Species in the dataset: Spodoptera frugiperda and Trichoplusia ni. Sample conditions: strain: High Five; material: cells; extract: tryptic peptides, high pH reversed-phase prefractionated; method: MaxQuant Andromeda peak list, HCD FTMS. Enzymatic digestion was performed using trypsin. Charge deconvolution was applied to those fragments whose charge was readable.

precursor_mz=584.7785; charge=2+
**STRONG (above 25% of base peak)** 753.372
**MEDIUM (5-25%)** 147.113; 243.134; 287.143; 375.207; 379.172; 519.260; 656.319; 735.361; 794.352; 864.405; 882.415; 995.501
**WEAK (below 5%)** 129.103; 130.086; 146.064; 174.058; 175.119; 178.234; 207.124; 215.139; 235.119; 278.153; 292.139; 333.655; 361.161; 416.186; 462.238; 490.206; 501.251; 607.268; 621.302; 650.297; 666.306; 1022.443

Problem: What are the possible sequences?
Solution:
  [Acetyl]-MLEPHGSPMK, probability 99%

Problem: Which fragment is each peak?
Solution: 147.113 [y1] | 278.153 [y2] | 375.207 [y3] | 462.238 [y4] | 519.260 [y5] | 656.319 [y6] | 753.372 [y7] | 882.415 [y8] | 995.501 [y9] | 174.058 [b1] | 287.143 [b2] | 416.186 [b3] | 650.297 [b5] | 794.352 [b7] | 1022.443 [b9] | 129.103 [y1-H2O] | 130.086 [y1-NH3] | 501.251 [y5-H2O] | 735.361 [y7-H2O] | 864.405 [y8-H2O] | 146.064 [a1] | 207.124 [PH-CO internal] | 215.139 [LE-CO internal] | 235.119 [PH internal] | 243.134 [LE internal] | 292.139 [PHG internal] | 379.172 [PHGS internal] | 607.268 [PHGSPM internal]

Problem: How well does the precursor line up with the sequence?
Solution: Calculated m/z: 584.7781; error: +0.7 ppm.

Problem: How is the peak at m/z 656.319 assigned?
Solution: mz=656.319; ion=y6; description=the last 6 residues (HGSPMK), charge 1+

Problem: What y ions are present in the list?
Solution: y1, y2, y3, y4, y5, y6, y7, y8 and y9.